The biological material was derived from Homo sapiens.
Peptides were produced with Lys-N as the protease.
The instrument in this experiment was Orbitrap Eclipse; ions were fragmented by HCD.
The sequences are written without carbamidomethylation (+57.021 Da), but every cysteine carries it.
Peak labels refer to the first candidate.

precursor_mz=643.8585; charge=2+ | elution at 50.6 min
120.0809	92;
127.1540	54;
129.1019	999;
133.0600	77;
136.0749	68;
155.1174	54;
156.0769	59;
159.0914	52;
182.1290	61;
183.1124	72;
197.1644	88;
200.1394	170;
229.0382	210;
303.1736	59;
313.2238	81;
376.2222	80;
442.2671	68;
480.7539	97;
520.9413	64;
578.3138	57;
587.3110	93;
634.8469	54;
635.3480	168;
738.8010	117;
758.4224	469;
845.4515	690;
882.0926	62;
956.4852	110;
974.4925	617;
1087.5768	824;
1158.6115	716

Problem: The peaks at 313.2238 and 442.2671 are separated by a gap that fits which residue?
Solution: That is a gap of 129.0433, so it matches glutamate (E) (residue mass 129.0426).

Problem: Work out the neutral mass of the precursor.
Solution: (m/z − 1.00728) × 2 = 1285.702 Da.

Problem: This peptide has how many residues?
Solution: The peptide has 11 residues.

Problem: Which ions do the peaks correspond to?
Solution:
376.2222 → y3 +PFL
758.4224 → y6 +PER
845.4515 → y7 +S
974.4925 → y8 +E
1087.5768 → y9 +L
1158.6115 → y10 +A
200.1394 → b2 +KA
313.2238 → b3 +L
442.2671 → b4 +E
578.3138 → b10++
956.4852 → y8-H2O
182.1290 → b2-H2O
183.1124 → b2-NH3
634.8469 → p-H2O++
635.3480 → p-NH3++
120.0809 → imm. F

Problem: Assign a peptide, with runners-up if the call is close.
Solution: KALESPERPFL 99%

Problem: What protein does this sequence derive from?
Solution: Phosphoglycerate kinase 1 (PGK1, P00558), residues 199 to 209.